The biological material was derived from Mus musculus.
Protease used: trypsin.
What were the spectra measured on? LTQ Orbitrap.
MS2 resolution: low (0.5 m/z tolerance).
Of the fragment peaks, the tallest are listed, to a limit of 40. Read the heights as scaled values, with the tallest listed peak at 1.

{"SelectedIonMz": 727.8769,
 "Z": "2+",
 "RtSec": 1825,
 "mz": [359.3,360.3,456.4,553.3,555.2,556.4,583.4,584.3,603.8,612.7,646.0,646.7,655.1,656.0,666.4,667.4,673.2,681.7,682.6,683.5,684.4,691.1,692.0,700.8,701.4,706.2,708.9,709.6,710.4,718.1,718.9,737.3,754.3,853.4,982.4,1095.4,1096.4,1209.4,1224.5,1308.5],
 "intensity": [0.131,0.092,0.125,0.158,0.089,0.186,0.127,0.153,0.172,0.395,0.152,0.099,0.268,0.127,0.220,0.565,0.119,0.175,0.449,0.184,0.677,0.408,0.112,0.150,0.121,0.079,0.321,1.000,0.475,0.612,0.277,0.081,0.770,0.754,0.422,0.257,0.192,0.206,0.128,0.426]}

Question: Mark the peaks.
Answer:
| m/z | ion |
|---|---|
| 359.3 | y3 |
| 553.3 | y5 |
| 667.4 | y6 |
| 754.3 | y7 |
| 853.4 | y8 |
| 982.4 | y9 |
| 1095.4 | y10 |
| 1224.5 | y11 |
| 612.7 | y11²⁺ |
| 1209.4 | b11 |
| 1308.5 | b12 |
| 737.3 | y7-NH3 |
| 603.8 | y11-H2O²⁺ |

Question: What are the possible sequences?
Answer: TEELEVSNGHLVK (99%)

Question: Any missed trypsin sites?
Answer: Zero missed sites.

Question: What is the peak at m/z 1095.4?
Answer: The peak at m/z 1095.4 comes from y10, that is, the last 10 residues (LEVSNGHLVK), charge 1+.